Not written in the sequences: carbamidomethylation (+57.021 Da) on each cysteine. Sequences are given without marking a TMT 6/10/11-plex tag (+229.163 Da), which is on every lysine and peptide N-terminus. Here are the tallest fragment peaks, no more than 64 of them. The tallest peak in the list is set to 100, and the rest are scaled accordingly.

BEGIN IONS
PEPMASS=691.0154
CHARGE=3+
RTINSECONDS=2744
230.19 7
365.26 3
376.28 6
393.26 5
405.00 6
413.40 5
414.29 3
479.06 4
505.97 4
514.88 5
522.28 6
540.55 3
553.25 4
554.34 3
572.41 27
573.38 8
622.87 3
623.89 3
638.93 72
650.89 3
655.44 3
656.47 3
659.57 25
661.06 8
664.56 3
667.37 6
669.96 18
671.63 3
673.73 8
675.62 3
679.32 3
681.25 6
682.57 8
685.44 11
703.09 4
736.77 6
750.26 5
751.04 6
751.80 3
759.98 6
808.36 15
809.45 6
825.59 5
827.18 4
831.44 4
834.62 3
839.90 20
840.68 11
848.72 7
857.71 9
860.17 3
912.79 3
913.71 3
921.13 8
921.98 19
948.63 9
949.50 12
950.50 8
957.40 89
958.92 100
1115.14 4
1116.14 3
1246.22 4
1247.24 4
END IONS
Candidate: YCNCNSSMPRPVK (confident, 99%)
Mods: only the fixed ones; Precursor mass error: +1.4 ppm; Intensity explained: 15%; Species: Homo sapiens; Neutral mass: 2070.024 Da
Peak identities: y1 = 376.28 | b1 = 393.26 | y6 2+ = 479.06 | b6 2+ = 514.88 | y7 2+ = 522.28 | b2 = 553.25 | y3 = 572.41 | y3 13C = 573.38 | y9 2+ = 622.87 | b3 = 667.37 | p-H2O 3+ = 685.44 | y10 2+ = 703.09 | y11 2+ = 759.98 | y5 = 825.59

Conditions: The biological source of the sample is Homo sapiens. Sample details: run type: fraction series; material: hiPSC-derived pancreatic endocrine cells and adult pancreatic islets (mixed in TMT pool); extract: basic pH reversed-phase peptide fraction. Digestion enzyme: trypsin. The spectra come from Orbitrap Fusion, and fragmentation was by CID. Fragment m/z values are accurate only to about 0.5.